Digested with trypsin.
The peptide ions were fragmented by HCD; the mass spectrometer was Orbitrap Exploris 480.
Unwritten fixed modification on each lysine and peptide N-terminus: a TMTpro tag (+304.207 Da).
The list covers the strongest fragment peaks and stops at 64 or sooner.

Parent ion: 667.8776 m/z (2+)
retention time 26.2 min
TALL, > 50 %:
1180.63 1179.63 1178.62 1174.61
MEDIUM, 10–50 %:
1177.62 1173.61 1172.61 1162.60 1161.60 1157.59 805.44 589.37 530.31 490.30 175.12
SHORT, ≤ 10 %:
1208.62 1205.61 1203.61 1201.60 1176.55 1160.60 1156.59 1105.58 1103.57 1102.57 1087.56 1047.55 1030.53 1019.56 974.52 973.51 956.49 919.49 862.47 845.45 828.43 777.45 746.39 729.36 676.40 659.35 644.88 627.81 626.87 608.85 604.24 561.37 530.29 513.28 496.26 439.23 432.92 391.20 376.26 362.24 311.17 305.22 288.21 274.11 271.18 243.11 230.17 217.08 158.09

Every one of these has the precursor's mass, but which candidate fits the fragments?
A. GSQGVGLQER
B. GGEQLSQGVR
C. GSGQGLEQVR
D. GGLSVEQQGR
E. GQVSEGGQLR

It is E, GQVSEGGQLR.

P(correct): 99%
Fragment ions: y1 at 175.12 | y2 at 288.21 | y5 at 530.31 | y6 at 659.35 | y7 at 746.39 | y8 at 845.45 | y9 at 973.51 | b1 at 362.24 | b2 at 490.30 | b3 at 589.37 | b4 at 676.40 | b5 at 805.44 | b6 at 862.47 | b7 at 919.49 | b8 at 1047.55 | y1-NH3 at 158.09 | y2-NH3 at 271.18 | y5-NH3 at 513.28 | y7-NH3 at 729.36 | y8-NH3 at 828.43 | y9-NH3 at 956.49 | a3 at 561.37 | a5 at 777.45 | a8 at 1019.56 | internal-GGQ at 243.11 | internal-SEG at 274.11 | intact tag at 305.22 | y9 isotope at 974.52